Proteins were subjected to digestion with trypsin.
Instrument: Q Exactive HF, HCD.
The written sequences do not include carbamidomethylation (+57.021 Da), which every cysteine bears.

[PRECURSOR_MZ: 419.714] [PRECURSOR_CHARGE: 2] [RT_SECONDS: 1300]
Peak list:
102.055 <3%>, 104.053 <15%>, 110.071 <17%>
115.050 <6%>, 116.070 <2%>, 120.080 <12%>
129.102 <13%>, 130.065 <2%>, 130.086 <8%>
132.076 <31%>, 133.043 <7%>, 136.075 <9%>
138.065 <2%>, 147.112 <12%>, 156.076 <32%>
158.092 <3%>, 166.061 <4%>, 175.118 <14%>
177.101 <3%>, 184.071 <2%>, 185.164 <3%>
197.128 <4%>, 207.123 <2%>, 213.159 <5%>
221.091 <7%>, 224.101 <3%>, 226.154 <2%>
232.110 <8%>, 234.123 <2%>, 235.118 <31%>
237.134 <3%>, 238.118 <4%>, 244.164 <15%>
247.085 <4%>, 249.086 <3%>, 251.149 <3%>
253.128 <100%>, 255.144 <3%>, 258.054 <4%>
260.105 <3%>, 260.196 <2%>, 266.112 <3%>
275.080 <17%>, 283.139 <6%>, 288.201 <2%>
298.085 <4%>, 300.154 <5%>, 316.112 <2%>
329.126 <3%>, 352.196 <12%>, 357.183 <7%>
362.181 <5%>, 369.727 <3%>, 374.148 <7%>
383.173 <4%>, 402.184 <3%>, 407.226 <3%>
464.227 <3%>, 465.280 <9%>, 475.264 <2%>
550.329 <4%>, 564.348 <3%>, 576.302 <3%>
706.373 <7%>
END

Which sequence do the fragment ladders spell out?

Neutral precursor mass: 837.413 Da, from m/z 419.714 at charge 2+.

y series, reading in from the C-terminus, initial value water plus a proton (19.018):
y1 156.076: +137.058 = H
y2 253.128: +97.052 = P
y3 352.196: +99.068 = V
y4 465.280: +113.084 = L/I
y5 564.348: +99.068 = V
Delta mass, final y ion to intact peptide (MH+): 274.07 = a gap (could be C(+57.02) + N, in either order)

b ions: N-terminus first, starting mass one proton (1.007):
b2 275.080: +274.073 = a gap (could be C(+57.02) + N, in either order)
b3 374.148: +99.068 = V

Result: <gap 274.073>VLVPH, incomplete where a mass is shown. Each L may be isoleucine.

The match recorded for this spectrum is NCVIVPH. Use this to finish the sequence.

Gap 274.073 -> NC(+57.02) (274.074)
Peptide mass: 837.417 Da (calculated).

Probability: 98%
Peak labels:
immonium H 110.07
immonium C(cam) 133.04
y1-H2O 138.07
y1 156.08
y2-H2O 235.12
a2 247.09
y2 253.13
b2-NH3 258.05
b2 275.08
y3 352.20
b3 374.15
y4 465.28
y5 564.35